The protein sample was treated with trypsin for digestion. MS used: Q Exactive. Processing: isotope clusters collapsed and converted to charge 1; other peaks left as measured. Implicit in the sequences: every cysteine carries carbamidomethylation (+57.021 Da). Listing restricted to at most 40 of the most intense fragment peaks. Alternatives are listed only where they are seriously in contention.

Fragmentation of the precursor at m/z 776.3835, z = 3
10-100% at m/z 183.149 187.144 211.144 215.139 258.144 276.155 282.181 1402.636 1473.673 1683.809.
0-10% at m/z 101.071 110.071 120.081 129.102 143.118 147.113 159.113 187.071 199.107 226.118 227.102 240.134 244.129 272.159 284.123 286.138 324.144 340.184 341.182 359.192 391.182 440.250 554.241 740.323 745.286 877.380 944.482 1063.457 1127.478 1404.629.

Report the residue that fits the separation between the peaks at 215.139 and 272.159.
The observed gap, 57.020, agrees with the residue mass of glycine (G), 57.021.

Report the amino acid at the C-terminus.
Lysine, K.

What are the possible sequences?
TLGSVGEPIAPELWHWYDEK
Match confidence: 99%

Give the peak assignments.
147.113 y(1) | 276.155 y(2) | 391.182 y(3) | 554.241 y(4) | 740.323 y(5) | 877.380 y(6) | 1063.457 y(7) | 1402.636 y(10) | 1473.673 y(11) | 1683.809 y(13) | 215.139 b(2) | 272.159 b(3) | 359.192 b(4) | 129.102 y(1)-H2O | 258.144 y(2)-H2O | 341.182 b(4)-H2O | 440.250 b(5)-H2O | 187.144 a(2) | 183.149 internal PI-CO | 187.071 internal GE | 199.107 internal EP-CO | 211.144 internal PI | 226.118 internal GSV-H2O | 227.102 internal EP | 244.129 internal GSV | 282.181 internal PIA | 284.123 internal GEP | 286.138 internal VGE | 324.144 internal WH | 340.184 internal EPI | 110.071 imm. H

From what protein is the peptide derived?
Acetyl-coenzyme A synthetase (DASC09_024030, A0AAV5QJX0, Saccharomycopsis crataegensis), residues 396 to 415.

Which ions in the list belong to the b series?
b2, b3 and b4.

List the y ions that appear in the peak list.
y1, y2, y3, y4, y5, y6, y7, y10, y11 and y13.

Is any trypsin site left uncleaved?
No missed cleavages.